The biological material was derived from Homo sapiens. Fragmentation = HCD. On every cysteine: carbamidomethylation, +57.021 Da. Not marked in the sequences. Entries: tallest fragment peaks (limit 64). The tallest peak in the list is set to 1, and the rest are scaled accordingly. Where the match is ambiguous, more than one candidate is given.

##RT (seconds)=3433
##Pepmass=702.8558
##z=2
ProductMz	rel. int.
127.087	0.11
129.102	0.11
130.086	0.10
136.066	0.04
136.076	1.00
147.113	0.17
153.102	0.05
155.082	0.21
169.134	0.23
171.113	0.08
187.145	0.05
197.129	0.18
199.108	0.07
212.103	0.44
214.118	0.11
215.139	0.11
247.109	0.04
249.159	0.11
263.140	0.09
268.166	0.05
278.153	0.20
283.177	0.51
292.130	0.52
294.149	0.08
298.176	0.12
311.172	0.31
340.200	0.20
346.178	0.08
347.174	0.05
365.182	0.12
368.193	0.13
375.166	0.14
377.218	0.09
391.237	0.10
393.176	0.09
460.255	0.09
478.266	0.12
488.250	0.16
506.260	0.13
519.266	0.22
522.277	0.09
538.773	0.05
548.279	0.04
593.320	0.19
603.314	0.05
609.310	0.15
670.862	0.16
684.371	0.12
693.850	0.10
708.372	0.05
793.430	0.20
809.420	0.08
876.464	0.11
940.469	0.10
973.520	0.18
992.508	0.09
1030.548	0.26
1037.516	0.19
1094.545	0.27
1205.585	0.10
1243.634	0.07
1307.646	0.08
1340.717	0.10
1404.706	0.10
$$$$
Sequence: PGGVGPM(+15.99)TVAMLMK - moderate, 80%; alternatively PGGVGPMTVAM(+15.99)LMK - very weak, 20%
The fragments leave the site open.
Protein match: Bifunctional methylenetetrahydrofolate dehydrogenase/cyclohydrolase, mitochondrial (MTHFD2, P13995)
Neutral mass: 1403.697 Da
Ion assignments for the leading candidate:
- y1, 147.11
- y2, 278.15
- y3, 391.24
- y4, 522.28
- y5, 593.32
- y7, 793.43
- y8, 940.47
- y9, 1037.52
- y9^2+, 519.27
- y10, 1094.55
- y13, 1307.65
- b2, 155.08
- b3, 212.10
- b4, 311.17
- b5, 368.19
- y1-18, 129.10
- y1-17, 130.09
- y8-64, 876.46
- y9-64, 973.52
- y10-64, 1030.55
- y10-18^2+, 538.77
- a2, 127.09
- a4, 283.18
- a5, 340.20
- precursor-64^2+, 670.86
- precursor-18^2+, 693.85
- precursor, 1404.71
- GGV internal, 214.12